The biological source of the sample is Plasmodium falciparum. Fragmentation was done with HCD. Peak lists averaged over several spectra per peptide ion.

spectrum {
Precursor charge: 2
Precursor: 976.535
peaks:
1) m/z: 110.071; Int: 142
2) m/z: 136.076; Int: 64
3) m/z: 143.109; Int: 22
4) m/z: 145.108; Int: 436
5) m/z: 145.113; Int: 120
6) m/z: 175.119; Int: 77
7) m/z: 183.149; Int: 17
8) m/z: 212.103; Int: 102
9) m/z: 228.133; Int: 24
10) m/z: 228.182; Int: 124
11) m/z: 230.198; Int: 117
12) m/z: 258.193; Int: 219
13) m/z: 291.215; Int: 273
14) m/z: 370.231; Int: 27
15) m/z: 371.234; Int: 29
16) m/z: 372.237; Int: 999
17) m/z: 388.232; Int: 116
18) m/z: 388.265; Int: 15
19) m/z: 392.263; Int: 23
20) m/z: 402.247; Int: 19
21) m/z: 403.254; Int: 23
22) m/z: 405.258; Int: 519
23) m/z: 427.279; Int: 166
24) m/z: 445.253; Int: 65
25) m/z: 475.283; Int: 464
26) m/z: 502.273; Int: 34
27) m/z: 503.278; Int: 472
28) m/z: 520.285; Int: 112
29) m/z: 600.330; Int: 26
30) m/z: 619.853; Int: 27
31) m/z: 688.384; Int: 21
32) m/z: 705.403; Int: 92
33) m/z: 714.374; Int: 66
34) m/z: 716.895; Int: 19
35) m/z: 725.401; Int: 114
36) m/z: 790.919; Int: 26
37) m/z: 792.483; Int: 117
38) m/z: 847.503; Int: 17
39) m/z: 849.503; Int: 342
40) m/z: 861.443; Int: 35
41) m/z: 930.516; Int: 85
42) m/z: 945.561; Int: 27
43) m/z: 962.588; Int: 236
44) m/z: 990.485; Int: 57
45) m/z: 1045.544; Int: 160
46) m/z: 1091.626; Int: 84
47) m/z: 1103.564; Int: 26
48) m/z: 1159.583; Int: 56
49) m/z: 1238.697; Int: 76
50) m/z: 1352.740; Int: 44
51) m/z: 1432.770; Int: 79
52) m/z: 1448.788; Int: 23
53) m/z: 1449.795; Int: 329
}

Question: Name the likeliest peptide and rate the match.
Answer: [iTRAQ4plex]-LNMPNFELGK[iTRAQ4plex]DNK[iTRAQ4plex] (99%)

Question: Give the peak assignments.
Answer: 145.108 is cleaved tag | 212.103 is int. PN | 230.198 is a1 | 258.193 is b1 | 291.215 is y1 | 372.237 is b2 | 388.232 is y2-NH3 | 405.258 is y2 | 445.253 is int. GK[iTRAQ4plex]D | 475.283 is a3 | 502.273 is y3-H2O | 503.278 is b3 | 520.285 is y3 | 600.330 is b4 | 619.853 is y8^2 | 714.374 is b5 | 716.895 is b10^2 | 725.401 is y10^2 | 790.919 is y11^2 | 792.483 is y4 | 849.503 is y5 | 861.443 is b6 | 945.561 is y6-NH3 | 962.588 is y6 | 990.485 is b7 | 1091.626 is y7 | 1103.564 is b8 | 1238.697 is y8 | 1352.740 is y9 | 1449.795 is y10

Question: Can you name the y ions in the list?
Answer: y1, y2, y3, y4, y5, y6, y7, y8, y9, y10 and y11.

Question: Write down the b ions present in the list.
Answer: b1, b2, b3, b4, b5, b6, b7, b8 and b10.

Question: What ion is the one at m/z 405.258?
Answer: That peak, m/z 405.258, is y2: the last 2 residues (NK), charge 1+.